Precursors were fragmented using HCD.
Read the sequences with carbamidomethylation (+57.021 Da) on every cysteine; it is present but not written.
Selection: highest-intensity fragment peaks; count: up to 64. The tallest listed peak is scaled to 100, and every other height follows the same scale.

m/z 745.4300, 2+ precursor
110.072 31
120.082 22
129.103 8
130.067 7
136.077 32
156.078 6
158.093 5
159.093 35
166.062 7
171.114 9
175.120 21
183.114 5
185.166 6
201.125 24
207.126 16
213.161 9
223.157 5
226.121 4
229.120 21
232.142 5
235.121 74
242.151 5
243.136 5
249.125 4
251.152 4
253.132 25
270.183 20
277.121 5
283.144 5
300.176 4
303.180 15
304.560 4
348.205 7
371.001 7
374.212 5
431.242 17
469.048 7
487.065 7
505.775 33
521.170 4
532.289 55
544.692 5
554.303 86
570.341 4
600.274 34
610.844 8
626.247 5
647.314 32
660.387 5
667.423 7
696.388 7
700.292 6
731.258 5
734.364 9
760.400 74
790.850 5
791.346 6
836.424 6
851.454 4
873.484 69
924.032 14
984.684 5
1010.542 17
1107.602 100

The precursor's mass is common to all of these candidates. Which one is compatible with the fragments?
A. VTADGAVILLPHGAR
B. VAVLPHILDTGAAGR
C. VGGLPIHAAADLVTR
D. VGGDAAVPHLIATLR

VAVLPHILDTGAAGR, option B.

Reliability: 99%
Peak labels:
110.07	immonium H
158.09	y1-NH3
171.11	b2
175.12	y1
185.17	int VL-CO
201.13	int LD-CO
207.13	int PH-CO
213.16	int VL
223.16	int HI-CO
229.12	int LD
232.14	y2
235.12	int PH
251.15	int HI
270.18	b3
303.18	y3
348.21	int LPH
431.24	y5
505.78	y10²⁺
532.29	y6
554.30	y11²⁺
610.84	y12²⁺
647.31	y7
760.40	y8
873.48	y9
1010.54	y10
1107.60	y11